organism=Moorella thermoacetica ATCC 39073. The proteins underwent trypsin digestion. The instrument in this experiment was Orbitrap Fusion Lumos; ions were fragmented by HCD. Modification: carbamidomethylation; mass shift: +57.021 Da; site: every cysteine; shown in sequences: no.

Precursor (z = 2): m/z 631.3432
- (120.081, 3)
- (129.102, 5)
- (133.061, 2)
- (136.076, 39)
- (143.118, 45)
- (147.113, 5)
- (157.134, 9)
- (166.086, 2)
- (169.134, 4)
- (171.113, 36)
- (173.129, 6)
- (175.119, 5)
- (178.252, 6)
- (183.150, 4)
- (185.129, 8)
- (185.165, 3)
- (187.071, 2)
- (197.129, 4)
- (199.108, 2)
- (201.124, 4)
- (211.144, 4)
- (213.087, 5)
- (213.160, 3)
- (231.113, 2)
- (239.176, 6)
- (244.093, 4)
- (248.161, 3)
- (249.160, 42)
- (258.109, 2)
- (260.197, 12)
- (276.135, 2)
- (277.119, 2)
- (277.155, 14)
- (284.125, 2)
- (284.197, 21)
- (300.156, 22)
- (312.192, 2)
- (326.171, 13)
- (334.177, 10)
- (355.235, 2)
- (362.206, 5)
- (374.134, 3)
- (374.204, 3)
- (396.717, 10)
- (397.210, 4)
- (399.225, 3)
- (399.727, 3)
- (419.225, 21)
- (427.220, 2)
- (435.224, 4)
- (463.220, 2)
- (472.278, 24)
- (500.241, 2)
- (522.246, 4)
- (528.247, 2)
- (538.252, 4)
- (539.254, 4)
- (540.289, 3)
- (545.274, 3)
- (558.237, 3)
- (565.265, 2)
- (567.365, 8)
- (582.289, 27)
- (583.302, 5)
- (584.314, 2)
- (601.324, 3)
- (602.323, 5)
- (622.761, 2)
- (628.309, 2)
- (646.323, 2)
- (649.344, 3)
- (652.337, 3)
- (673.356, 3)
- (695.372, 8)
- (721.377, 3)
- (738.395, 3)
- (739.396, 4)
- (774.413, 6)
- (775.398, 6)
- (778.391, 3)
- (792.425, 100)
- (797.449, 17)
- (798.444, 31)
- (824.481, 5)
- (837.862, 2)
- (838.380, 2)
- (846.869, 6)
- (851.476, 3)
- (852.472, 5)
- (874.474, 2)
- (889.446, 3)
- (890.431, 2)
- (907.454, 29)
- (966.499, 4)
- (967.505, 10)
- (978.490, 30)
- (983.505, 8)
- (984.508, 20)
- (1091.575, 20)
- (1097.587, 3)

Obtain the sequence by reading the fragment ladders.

The precursor ion (m/z 631.3432, charge 2+) has a neutral mass of 1260.672 Da.

y series, read from the C-terminus, starting from water plus a proton (19.018):
y1 147.113: +128.095 = K
y2 248.161: +101.048 = T
y3 362.206: +114.045 = N
y4 419.225: +57.019 = G
y5 582.289: +163.064 = Y
y6 695.372: +113.083 = L/I
y7 792.425: +97.053 = P
y8 907.454: +115.029 = D
y9 978.490: +71.036 = A
y10 1091.575: +113.085 = L/I
How far from the last y ion to MH+? 170.10 = a gap that fits A + V, or G + L/I (order open)

Beginning at a proton (1.007), read the b ions from the N-terminus:
b2 171.113: +170.106 = a gap that fits A + V, or G + L/I (order open)
b3 284.197: +113.084 = L/I
b4 355.235: +71.038 = A

Putting the steps together: <170.106>LADPLYGNTK. This is not a full sequence. L stands for leucine or isoleucine, which have the same mass.

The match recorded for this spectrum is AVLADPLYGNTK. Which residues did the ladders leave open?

Gap 170.106 -> AV (170.106)
Calculated mass 1260.671 Da; observed 1260.672 Da.

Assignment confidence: 0.99
Annotation:
- y1-H2O, 129.102
- Imm-Y, 136.076
- a2, 143.118
- y1, 147.113
- int. LA-CO, 157.134
- b2, 171.113
- int. PL-CO, 183.150
- int. LA, 185.129
- int. VL-CO, 185.165
- int. AD, 187.071
- int. PL, 211.144
- int. DP, 213.087
- int. VL, 213.160
- y2, 248.161
- int. LY-CO, 249.160
- int. LY, 277.155
- int. ADP, 284.125
- b3, 284.197
- int. LAD, 300.156
- int. DPL, 326.171
- int. LYG, 334.177
- b4, 355.235
- y3, 362.206
- y7++, 396.717
- int. LADP, 397.210
- int. VLAD, 399.225
- y4, 419.225
- int. PLYGN, 545.274
- y5-NH3, 565.265
- y5, 582.289
- int. PLYGNT, 646.323
- y6, 695.372
- y7-H2O, 774.413
- y7-NH3, 775.398
- y7, 792.425
- y8-H2O, 889.446
- y8-NH3, 890.431
- y8, 907.454
- y9, 978.490
- y10, 1091.575